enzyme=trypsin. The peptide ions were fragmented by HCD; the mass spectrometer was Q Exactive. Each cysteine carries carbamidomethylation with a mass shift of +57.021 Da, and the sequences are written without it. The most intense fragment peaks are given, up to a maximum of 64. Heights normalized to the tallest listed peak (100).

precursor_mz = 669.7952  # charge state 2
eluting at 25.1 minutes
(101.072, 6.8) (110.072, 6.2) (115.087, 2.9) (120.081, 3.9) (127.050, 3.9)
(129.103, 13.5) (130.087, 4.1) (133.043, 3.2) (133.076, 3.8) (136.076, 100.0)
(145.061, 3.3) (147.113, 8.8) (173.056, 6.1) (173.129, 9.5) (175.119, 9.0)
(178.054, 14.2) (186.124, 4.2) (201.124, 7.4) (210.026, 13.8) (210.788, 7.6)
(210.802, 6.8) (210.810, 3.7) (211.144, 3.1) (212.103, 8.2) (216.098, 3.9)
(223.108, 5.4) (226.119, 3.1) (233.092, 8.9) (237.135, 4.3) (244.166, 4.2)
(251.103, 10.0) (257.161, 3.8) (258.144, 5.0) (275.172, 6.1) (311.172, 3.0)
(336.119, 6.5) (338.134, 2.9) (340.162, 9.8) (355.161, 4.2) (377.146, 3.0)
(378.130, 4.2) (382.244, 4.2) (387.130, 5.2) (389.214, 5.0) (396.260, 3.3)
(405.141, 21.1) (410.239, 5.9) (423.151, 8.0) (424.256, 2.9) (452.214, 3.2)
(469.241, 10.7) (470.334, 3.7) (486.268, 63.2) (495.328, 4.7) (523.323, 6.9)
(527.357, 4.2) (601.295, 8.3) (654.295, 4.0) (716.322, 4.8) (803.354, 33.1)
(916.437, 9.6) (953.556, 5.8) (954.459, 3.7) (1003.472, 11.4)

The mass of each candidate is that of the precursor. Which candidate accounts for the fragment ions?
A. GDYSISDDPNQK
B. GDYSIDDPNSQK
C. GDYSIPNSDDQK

A, that is, GDYSISDDPNQK. Compare the matched b and y ions: 12 for A, 8 for B and 8 for C.

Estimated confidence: 99%
Assigned peaks: Imm-Q = 101.07; y_1-H2O = 129.10; y_1-NH3 = 130.09; Imm-Y = 136.08; a_2 = 145.06; y_1 = 147.11; b_2 = 173.06; int SI-CO = 173.13; int SI = 201.12; int PN = 212.10; int YS-CO = 223.11; int YS-H2O = 233.09; int YS = 251.10; y_2-H2O = 257.16; y_2-NH3 = 258.14; y_2 = 275.17; b_3 = 336.12; int PNQ = 340.16; y_3 = 389.21; b_4-H2O = 405.14; b_4 = 423.15; y_4-NH3 = 469.24; y_4 = 486.27; y_5 = 601.30; y_6 = 716.32; y_7 = 803.35; y_8 = 916.44; y_9 = 1003.47